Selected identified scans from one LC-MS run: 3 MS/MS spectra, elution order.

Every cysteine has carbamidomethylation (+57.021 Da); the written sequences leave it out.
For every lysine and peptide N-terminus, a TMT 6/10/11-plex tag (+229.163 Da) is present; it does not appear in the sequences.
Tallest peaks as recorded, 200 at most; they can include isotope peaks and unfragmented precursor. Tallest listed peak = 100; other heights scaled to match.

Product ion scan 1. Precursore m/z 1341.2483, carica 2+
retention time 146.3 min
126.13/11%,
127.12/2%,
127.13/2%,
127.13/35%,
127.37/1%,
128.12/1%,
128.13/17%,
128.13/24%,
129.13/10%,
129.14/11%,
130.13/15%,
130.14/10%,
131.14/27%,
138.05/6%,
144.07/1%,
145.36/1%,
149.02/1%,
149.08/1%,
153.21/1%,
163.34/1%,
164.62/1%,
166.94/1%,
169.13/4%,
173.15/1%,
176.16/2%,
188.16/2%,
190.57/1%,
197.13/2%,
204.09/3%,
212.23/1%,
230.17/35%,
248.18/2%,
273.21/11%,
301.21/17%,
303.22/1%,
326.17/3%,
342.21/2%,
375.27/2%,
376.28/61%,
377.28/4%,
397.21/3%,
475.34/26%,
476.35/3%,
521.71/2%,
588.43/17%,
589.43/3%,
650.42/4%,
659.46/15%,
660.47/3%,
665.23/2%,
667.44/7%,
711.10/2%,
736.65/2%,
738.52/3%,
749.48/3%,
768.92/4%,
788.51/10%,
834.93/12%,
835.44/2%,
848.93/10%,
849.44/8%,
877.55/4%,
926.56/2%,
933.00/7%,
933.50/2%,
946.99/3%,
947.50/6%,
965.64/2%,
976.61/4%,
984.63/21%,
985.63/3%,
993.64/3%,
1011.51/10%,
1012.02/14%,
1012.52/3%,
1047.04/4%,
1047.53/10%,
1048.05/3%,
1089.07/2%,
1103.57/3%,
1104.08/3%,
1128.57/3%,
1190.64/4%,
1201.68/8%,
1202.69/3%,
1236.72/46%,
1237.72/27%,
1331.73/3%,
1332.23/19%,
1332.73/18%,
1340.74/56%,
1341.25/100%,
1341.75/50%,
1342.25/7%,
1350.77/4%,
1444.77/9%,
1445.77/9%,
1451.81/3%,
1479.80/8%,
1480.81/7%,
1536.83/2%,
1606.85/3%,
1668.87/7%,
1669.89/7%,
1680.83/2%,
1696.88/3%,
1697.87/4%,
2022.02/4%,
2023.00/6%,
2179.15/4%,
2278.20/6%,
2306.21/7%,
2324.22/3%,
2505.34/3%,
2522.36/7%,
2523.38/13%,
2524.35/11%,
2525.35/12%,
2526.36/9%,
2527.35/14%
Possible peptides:
1. APLRVQVQDNEGCPVEALVK as its M+1 isotope, probability 0.99
Elemental formula: C111[13C]8H200N30[15N]2O35S
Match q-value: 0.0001
Taxon: Homo sapiens
Precursor neutral mass: 2680.482 Da (M+1 peak)
Order taken from the database: P2-R4, V5-V7, Q8-D9, P14-V15
Peak assignments: 126.13 (reporter ion), 127.12 (reporter ion), 127.13 (reporter ion), 127.13 (reporter ion), 128.12 (reporter ion), 128.13 (reporter ion), 128.13 (reporter ion), 129.13 (reporter ion), 129.14 (reporter ion), 130.13 (reporter ion), 130.14 (reporter ion), 131.14 (reporter ion), 169.13 (int. PV-CO), 197.13 (int. PV), 230.17 (whole tag), 273.21 (a(1)), 301.21 (b(1)), 326.17 (int. PVE), 376.28 (y(1)), 377.28 (y(1) M+1), 397.21 (int. PVEA), 475.34 (y(2)), 476.35 (y(2) M+1), 588.43 (y(3)), 589.43 (y(3) M+1), 650.42 (b(4)-NH3), 659.46 (y(4)), 660.47 (y(4) M+1), 667.44 (b(4)), 749.48 (b(5)-NH3), 768.92 (b(12)++), 788.51 (y(5)), 848.93 (b(13)++), 849.44 (b(13)++ M+1), 877.55 (b(6)-NH3), 946.99 (b(15)++), 947.50 (b(15)++ M+1), 965.64 (a(7)), 976.61 (b(7)-NH3), 984.63 (y(7)), 985.63 (y(7) M+1), 993.64 (b(7)), 1011.51 (b(16)++), 1012.02 (b(16)++ M+1), 1012.52 (b(16)++ M+2), 1047.04 (b(17)++), 1047.53 (b(17)++ M+1), 1103.57 (b(18)++), 1104.08 (b(18)++ M+1), 1190.64 (y(19)++), 1201.68 (y(9)), 1202.69 (y(9) M+1), 1236.72 (b(9)), 1237.72 (b(9) M+1), 1331.73 (prec-H2O++), 1332.23 (prec-NH3++), 1332.73 (prec-NH3++ M+1), 1340.74 (prec++), 1341.25 (prec++ M+1), 1341.75 (prec++ M+2), 1342.25 (prec++ M+3), 1350.77 (b(10)), 1444.77 (y(11)), 1445.77 (y(11) M+1), 1451.81 (a(11)), 1479.80 (b(11)), 1480.81 (b(11) M+1), 1536.83 (b(12)), 1668.87 (a(13)), 1696.88 (b(13)), 1697.87 (b(13) M+1), 2022.02 (b(16)), 2023.00 (b(16) M+1)

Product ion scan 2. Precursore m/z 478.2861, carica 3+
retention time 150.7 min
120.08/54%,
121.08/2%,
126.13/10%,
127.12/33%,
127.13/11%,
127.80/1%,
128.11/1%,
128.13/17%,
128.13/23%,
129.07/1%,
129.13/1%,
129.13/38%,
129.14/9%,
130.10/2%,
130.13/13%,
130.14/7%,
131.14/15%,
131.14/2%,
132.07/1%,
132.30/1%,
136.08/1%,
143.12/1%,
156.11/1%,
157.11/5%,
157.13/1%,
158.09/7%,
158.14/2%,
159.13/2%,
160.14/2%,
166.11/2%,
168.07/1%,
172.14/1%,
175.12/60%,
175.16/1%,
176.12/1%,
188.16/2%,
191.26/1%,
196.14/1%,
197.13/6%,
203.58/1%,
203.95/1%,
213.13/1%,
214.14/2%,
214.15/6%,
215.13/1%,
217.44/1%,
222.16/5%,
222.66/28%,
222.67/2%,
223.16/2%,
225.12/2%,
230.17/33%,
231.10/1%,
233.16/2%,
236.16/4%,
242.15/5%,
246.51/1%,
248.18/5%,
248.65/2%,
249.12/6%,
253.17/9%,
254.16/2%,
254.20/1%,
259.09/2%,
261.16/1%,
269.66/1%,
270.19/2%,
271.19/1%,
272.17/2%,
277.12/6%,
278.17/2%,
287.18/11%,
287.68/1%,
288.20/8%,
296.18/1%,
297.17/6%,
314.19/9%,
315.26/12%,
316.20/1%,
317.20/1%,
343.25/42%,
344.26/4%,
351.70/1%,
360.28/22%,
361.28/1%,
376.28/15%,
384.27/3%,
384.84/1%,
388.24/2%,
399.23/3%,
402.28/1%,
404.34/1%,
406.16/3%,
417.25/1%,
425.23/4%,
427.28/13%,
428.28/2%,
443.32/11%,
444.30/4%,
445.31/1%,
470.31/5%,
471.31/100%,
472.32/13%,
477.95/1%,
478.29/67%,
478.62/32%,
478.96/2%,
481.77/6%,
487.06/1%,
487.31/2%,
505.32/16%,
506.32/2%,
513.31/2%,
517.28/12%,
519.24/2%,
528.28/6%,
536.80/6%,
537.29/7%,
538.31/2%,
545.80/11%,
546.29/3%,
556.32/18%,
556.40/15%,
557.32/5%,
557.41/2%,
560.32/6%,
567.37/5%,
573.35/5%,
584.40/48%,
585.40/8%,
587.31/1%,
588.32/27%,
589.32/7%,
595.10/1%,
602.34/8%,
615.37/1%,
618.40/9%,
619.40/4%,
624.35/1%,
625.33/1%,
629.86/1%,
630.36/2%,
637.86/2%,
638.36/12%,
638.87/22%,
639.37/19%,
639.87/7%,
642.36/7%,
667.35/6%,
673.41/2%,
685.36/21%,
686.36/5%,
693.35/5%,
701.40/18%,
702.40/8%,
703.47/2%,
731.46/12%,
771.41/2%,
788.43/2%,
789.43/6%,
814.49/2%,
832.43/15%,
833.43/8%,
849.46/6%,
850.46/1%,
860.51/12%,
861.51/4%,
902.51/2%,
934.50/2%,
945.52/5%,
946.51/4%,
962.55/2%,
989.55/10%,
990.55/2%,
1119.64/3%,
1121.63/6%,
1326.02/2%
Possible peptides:
1. LQLFEELRR, probability 0.99
Elemental formula: C62[13C]4H110N17[15N]O17
Mass error: -2.5 ppm
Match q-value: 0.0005
Taxon: Homo sapiens
Precursor neutral mass: 1431.836 Da
Order taken from the database: none
Peak assignments: 120.08 (immonium F), 121.08 (immonium F M+1), 126.13 (reporter ion), 127.12 (reporter ion), 127.13 (reporter ion), 128.13 (reporter ion), 128.13 (reporter ion), 129.13 (reporter ion), 129.13 (reporter ion), 129.14 (reporter ion), 130.13 (reporter ion), 130.14 (reporter ion), 131.14 (reporter ion), 131.14 (reporter ion), 157.11 (y(1)-H2O), 158.09 (y(1)-NH3), 166.11 (y(2)++), 175.12 (y(1)), 176.12 (y(1) M+1), 214.14 (y(3)-NH3++), 214.15 (int. QL-CO), 222.66 (y(3)++), 223.16 (y(3)++ M+1), 230.17 (whole tag), 231.10 (int. EE-CO), 233.16 (int. LF-CO), 242.15 (int. QL), 249.12 (int. FE-CO), 259.09 (int. EE), 261.16 (int. LF), 270.19 (int. LR), 277.12 (int. FE), 278.17 (y(4)-H2O++), 287.18 (y(4)++), 287.68 (y(4)++ M+1), 314.19 (y(2)-NH3), 315.26 (a(1)), 343.25 (b(1)), 344.26 (b(1) M+1), 351.70 (y(5)++), 399.23 (int. ELR), 406.16 (int. FEE), 425.23 (y(6)++), 427.28 (y(3)-NH3), 428.28 (y(3)-NH3 M+1), 443.32 (a(2)), 444.30 (y(3)), 445.31 (y(3) M+1), 471.31 (b(2)), 472.32 (b(2) M+1), 478.29 (prec+++), 478.62 (prec+++ M+1), 478.96 (prec+++ M+2), 481.77 (y(7)++), 519.24 (int. LFEE), 536.80 (y(8)-H2O++), 537.29 (y(8)-NH3++), 545.80 (y(8)++), 556.32 (y(4)-NH3), 556.40 (a(3)), 557.32 (y(4)-NH3 M+1), 557.41 (a(3) M+1), 567.37 (b(3)-NH3), 573.35 (y(4)), 584.40 (b(3)), 585.40 (b(3) M+1), 685.36 (y(5)-NH3), 686.36 (y(5)-NH3 M+1), 703.47 (a(4)), 731.46 (b(4)), 832.43 (y(6)-NH3), 833.43 (y(6)-NH3 M+1), 849.46 (y(6)), 850.46 (y(6) M+1), 860.51 (b(5)), 861.51 (b(5) M+1), 945.52 (y(7)-NH3), 962.55 (y(7)), 989.55 (b(6)), 990.55 (b(6) M+1)

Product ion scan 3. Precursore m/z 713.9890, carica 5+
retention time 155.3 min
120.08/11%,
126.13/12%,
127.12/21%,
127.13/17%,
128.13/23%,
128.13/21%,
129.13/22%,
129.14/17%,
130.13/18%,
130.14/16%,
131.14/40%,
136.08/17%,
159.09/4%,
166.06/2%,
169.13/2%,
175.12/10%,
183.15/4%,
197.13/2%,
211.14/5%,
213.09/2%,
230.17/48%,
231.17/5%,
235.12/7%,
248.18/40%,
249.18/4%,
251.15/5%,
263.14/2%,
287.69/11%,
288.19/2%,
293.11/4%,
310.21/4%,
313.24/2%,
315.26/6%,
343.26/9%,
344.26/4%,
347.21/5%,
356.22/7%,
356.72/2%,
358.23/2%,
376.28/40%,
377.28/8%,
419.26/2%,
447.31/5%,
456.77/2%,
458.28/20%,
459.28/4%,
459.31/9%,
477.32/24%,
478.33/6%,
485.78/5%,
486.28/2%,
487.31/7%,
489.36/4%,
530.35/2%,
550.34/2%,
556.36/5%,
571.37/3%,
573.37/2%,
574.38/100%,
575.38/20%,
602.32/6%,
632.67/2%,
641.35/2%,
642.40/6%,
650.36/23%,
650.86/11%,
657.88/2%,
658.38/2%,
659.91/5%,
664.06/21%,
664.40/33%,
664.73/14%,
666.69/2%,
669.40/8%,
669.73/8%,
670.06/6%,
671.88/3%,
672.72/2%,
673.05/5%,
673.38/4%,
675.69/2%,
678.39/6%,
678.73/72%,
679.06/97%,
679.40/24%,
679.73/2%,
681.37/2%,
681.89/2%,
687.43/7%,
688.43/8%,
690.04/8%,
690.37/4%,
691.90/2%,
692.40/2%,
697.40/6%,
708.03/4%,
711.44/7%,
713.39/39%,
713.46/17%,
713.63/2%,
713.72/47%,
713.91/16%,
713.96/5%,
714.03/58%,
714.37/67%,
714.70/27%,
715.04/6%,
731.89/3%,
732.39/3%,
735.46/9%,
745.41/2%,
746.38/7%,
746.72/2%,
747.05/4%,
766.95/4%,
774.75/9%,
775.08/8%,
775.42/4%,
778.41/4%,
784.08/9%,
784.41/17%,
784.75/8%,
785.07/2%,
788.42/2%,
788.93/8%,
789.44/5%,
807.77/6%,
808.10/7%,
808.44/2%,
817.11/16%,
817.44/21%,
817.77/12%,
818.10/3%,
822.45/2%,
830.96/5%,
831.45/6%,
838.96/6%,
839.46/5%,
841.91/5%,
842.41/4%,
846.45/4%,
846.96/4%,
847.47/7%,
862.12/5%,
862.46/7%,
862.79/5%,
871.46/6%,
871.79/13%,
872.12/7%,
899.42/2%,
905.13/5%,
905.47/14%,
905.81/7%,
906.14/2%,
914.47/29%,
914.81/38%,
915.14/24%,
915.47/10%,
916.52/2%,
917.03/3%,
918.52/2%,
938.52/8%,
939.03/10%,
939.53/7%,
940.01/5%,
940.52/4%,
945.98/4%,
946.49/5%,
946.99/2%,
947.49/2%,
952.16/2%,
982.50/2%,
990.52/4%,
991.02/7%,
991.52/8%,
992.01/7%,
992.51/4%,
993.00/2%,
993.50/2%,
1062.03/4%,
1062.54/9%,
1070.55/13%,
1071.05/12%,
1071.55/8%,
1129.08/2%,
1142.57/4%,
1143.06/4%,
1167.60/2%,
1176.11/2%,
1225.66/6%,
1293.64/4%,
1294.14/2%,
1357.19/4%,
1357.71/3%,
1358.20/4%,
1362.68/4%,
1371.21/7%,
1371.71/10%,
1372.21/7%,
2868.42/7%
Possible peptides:
1. IDLANRETSIFSYREDPIVYEIHPTK as its M+1 isotope, probability 0.99
Elemental formula: C156[13C]8H256N38[15N]2O48
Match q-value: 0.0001
Taxon: Homo sapiens
Precursor neutral mass: 3564.909 Da (M+1 peak)
Order taken from the database: N5-R6, E7-I10, Y13-R14
Peak assignments: 120.08 (immonium F), 126.13 (reporter ion), 127.12 (reporter ion), 127.13 (reporter ion), 128.13 (reporter ion), 128.13 (reporter ion), 129.13 (reporter ion), 129.14 (reporter ion), 130.13 (reporter ion), 130.14 (reporter ion), 131.14 (reporter ion), 136.08 (immonium Y), 183.15 (int. PI-CO), 211.14 (int. PI), 213.09 (int. DP), 230.17 (whole tag), 231.17 (whole tag M+1), 235.12 (int. HP), 251.15 (int. IH), 263.14 (int. VY), 287.69 (y(3)++), 288.19 (y(3)++ M+1), 293.11 (int. YE), 310.21 (int. PIV), 315.26 (a(1)), 343.26 (b(1)), 344.26 (b(1) M+1), 347.21 (y(4)-H2O++), 356.22 (y(4)++), 356.72 (y(4)++ M+1), 376.28 (y(1)), 377.28 (y(1) M+1), 456.77 (b(6)++), 458.28 (b(2)), 459.28 (b(2) M+1), 459.31 (y(2)-H2O), 477.32 (y(2)), 478.33 (y(2) M+1), 556.36 (y(3)-H2O), 571.37 (b(3)), 574.38 (y(3)), 575.38 (y(3) M+1), 602.32 (int. PIVYE), 632.67 (b(14)+++), 642.40 (b(4)), 671.88 (b(10)++), 675.69 (b(15)+++), 711.44 (y(4)), 745.41 (b(11)++), 746.38 (b(17)+++), 746.72 (b(17)+++ M+1), 747.05 (b(17)+++ M+2), 784.08 (b(18)+++), 784.41 (b(18)+++ M+1), 784.75 (b(18)+++ M+2), 788.93 (b(12)++), 789.44 (b(12)++ M+1), 817.11 (b(19)+++), 817.44 (b(19)+++ M+1), 817.77 (b(19)+++ M+2), 818.10 (b(19)+++ M+3), 871.46 (b(20)+++), 871.79 (b(20)+++ M+1), 872.12 (b(20)+++ M+2), 914.47 (b(21)+++), 914.81 (b(21)+++ M+1), 915.14 (b(21)+++ M+2), 915.47 (b(21)+++ M+3), 952.16 (b(22)+++), 1062.03 (b(16)-NH3++), 1062.54 (b(16)-NH3++ M+1), 1070.55 (b(16)++), 1071.05 (b(16)++ M+1), 1071.55 (b(16)++ M+2), 1362.68 (b(21)-NH3++), 1371.21 (b(21)++), 1371.71 (b(21)++ M+1), 1372.21 (b(21)++ M+2)

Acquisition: Organism: Homo sapiens. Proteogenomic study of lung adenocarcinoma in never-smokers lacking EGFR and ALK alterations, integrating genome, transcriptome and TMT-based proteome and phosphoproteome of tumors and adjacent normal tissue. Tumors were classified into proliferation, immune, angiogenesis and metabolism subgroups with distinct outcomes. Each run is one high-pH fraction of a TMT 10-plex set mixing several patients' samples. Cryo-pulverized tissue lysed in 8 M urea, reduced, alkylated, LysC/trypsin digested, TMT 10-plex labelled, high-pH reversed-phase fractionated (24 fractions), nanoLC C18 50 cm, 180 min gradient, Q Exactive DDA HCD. Sample conditions: material: lung tissue; clinical group: never-smoker lung adenocarcinoma without EGFR or ALK alteration; extract: tryptic peptides, high-pH reversed-phase fraction, global proteome; fraction: 20. Digestion of the proteins employed trypsin. Instrument: Q Exactive (fragmentation by HCD).